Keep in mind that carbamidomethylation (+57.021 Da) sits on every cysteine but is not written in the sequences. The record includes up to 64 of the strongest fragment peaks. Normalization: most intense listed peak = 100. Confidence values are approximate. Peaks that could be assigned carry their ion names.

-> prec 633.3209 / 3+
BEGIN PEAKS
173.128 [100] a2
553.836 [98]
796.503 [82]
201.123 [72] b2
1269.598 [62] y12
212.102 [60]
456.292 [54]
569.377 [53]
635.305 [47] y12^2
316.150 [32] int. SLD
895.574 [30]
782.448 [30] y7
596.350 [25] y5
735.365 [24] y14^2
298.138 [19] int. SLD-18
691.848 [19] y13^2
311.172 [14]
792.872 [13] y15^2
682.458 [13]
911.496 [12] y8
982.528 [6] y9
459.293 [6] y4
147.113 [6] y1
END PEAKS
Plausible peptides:
1) ISLDSLGDDAESVHQLAK (0.99)
Modifications: none; Calculated monoisotopic mass: 1896.9429 Da; Error: -1.1 ppm; Share of listed intensity explained: 54%; Bond coverage: 11 of 17; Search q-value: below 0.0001; Protein: Glycosyl transferase, group 2 family protein (PP_1792, Q88LY4); Taxon: Pseudomonas putida; Precursor neutral mass: 1896.941 Da

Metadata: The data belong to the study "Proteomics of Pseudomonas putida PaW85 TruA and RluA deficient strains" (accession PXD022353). Taxon: Pseudomonas putida KT2440. Experimental condition: strain: PaW85 (KT2440 isogenic); material: whole cells; genotype: truA deletion; medium: M9 glucose + casamino acids; time: mid-log phase. The protein sample was treated with trypsin for digestion. Analysis was carried out on LTQ Orbitrap XL.